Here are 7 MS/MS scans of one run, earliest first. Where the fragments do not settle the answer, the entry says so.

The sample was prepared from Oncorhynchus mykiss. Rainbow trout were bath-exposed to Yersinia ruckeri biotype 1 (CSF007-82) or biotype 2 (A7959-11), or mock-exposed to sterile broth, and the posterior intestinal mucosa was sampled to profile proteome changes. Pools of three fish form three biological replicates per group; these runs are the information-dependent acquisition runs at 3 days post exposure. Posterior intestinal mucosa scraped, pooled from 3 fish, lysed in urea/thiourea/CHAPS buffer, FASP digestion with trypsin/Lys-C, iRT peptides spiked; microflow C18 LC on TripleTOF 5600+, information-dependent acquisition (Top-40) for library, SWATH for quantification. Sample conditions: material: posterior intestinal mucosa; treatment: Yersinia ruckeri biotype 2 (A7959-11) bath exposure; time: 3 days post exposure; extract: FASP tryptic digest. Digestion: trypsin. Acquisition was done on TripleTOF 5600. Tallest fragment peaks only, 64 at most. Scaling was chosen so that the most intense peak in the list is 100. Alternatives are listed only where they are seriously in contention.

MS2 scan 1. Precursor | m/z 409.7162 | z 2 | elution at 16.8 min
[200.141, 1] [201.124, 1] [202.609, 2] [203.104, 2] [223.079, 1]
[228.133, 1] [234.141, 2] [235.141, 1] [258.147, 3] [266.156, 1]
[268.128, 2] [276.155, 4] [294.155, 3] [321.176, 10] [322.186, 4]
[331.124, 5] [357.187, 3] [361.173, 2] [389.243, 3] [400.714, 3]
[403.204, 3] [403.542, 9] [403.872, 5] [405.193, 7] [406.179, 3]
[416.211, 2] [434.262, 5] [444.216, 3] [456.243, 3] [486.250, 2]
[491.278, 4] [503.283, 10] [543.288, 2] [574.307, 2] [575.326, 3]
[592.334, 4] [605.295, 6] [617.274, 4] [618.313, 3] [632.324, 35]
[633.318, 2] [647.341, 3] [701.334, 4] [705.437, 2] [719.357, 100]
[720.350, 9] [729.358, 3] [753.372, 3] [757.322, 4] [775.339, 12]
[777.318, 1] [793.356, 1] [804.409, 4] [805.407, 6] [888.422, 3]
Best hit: VSENLEK
Confidence: 90%
Precursor error: -0.4 ppm
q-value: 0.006
Observed mass: 817.418 Da
Fragment annotation: internal NL-CO at 200.141, internal NL at 228.133, y2-H2O at 258.147, y2 at 276.155, internal SEN at 331.124, y3 at 389.243, prec-H2O^2 at 400.714, y4-NH3 at 486.250, y4 at 503.283, y5 at 632.324, y6 at 719.357

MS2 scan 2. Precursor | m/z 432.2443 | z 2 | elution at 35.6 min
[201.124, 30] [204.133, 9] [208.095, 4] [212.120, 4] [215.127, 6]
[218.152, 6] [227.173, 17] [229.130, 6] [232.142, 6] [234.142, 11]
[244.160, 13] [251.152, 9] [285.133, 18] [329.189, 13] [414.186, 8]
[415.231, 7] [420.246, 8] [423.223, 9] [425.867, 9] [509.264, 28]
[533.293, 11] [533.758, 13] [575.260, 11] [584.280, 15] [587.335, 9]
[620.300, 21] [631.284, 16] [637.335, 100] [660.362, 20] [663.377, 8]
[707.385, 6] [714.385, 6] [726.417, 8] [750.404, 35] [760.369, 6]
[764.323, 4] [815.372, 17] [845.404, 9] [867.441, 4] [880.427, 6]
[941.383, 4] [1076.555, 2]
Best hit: not identified
Observed mass: 862.474 Da

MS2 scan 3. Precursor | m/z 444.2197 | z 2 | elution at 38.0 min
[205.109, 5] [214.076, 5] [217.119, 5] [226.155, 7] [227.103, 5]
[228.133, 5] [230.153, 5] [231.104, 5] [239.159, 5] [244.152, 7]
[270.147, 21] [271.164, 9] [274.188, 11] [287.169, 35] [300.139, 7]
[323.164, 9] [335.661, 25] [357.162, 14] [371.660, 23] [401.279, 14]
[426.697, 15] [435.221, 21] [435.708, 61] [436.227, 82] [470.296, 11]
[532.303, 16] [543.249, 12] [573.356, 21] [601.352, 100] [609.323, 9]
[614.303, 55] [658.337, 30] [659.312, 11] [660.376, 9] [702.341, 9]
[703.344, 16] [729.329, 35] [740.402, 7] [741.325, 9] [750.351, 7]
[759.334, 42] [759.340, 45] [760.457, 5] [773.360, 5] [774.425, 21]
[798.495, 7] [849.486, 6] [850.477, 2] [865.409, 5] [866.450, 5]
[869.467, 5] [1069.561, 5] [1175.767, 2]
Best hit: not identified
Observed mass: 886.425 Da

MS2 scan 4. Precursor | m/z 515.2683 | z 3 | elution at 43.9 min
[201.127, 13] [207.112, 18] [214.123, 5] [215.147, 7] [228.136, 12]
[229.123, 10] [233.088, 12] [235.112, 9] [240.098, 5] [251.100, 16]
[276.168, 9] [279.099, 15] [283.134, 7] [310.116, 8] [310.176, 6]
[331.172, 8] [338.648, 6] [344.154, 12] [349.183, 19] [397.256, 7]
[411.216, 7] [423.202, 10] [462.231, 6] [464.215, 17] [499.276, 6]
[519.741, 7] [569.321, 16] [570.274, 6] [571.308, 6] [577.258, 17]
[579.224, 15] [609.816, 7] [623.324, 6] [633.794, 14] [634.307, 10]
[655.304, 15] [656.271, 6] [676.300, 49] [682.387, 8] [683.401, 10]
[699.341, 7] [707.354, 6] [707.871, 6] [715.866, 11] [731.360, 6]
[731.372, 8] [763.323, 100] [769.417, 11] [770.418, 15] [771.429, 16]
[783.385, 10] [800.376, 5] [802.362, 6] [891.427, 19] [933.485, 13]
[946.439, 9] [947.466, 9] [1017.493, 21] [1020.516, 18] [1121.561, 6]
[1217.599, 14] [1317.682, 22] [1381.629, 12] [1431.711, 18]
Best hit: INVSLAYKDETYK
Confidence: 90%
Precursor error: -6.4 ppm
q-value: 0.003
Observed mass: 1542.783 Da
Fragment annotation: b2 at 228.136, y2 at 310.176, y5 at 655.304, b12^2 at 699.341, y12-NH3^2 at 707.354, y12^2 at 715.866, y6 at 783.385, y7 at 946.439, y8 at 1017.493, y10 at 1217.599

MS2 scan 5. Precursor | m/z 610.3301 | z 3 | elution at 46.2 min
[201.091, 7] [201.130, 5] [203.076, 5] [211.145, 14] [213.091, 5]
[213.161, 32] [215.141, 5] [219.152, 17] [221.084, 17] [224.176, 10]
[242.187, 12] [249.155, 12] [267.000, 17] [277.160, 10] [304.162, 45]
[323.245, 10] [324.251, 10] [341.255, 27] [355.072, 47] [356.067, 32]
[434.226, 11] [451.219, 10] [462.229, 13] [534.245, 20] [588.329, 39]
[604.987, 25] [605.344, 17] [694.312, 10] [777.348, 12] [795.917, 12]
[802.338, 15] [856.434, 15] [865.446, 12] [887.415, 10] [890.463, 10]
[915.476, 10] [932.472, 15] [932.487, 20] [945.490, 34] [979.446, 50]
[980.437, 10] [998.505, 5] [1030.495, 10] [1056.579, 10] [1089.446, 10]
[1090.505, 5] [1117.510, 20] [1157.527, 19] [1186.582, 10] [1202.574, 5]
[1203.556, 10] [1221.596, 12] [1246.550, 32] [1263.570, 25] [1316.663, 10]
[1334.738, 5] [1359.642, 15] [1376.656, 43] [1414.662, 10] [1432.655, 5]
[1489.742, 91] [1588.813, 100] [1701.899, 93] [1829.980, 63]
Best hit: no peptide assigned
Observed mass: 1827.968 Da

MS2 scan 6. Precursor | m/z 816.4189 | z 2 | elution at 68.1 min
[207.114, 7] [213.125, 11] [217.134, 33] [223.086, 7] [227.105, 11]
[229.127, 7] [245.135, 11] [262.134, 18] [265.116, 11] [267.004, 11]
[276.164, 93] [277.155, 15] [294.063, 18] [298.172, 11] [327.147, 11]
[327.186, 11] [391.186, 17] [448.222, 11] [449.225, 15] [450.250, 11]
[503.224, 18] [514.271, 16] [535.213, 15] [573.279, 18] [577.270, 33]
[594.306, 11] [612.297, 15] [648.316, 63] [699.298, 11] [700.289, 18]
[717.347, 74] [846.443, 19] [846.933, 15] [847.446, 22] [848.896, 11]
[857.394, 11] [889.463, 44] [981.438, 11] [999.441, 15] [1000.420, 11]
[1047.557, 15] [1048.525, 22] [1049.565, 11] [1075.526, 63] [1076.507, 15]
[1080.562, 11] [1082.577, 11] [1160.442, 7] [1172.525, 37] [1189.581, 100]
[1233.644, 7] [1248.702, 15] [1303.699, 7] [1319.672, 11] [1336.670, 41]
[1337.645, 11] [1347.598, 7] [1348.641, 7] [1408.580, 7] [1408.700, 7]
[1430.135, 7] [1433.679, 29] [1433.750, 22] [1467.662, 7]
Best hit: unknown
Observed mass: 1630.823 Da

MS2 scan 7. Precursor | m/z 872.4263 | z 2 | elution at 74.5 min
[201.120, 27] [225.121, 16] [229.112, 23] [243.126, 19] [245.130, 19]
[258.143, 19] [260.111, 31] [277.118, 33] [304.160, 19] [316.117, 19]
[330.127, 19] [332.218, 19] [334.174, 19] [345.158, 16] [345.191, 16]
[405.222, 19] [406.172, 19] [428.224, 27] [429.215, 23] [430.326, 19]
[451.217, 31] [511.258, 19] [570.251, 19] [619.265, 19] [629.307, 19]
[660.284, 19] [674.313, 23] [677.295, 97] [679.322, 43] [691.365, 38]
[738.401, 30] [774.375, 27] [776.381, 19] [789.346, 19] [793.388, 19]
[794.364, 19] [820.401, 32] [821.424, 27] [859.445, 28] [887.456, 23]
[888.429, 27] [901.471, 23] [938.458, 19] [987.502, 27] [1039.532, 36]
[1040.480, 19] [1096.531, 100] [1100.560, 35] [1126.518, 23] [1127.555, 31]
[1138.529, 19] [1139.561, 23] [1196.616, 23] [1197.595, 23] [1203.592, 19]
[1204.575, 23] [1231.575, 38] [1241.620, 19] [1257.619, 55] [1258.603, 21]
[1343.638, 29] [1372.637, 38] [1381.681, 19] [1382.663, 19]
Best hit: none found
Observed mass: 1742.838 Da